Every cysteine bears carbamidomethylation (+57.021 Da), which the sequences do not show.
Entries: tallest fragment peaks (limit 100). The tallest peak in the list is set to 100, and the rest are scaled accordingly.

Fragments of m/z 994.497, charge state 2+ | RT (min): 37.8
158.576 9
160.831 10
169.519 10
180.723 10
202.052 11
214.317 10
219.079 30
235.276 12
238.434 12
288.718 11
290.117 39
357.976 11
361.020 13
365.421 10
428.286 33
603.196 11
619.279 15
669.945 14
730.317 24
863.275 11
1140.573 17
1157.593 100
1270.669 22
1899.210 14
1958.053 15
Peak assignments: b2 = 219.079 | b3 = 290.117 | y4 = 428.286 | internal PNEFNQ = 730.317 | y10-NH3 = 1140.573 | y10 = 1157.593 | y11 = 1270.669
Candidate peptides:
1. AM[+15.9949]ALNNSIPNEFNQPAIK	0.90
Mods: oxidation on M2
Molecular formula: C86H138N24O28S
Monoisotopic mass: 1986.9833 Da
Share of listed intensity explained: 56%
Backbone bonds with an ion: 5 of 17
Protein match: Hypothetical lipoprotein (Fjoh_1201, A5FKP3)
Residues: 97-114
Precursor neutral mass: 1986.979 Da

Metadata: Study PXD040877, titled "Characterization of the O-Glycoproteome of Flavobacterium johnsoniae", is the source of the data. The material is from Flavobacterium johnsoniae UW101. The sample: strain: UW101; extract: SDS-PAGE gel bands, trypsin digest. The proteins underwent trypsin digestion. The mass spectrometer was Orbitrap Fusion Lumos.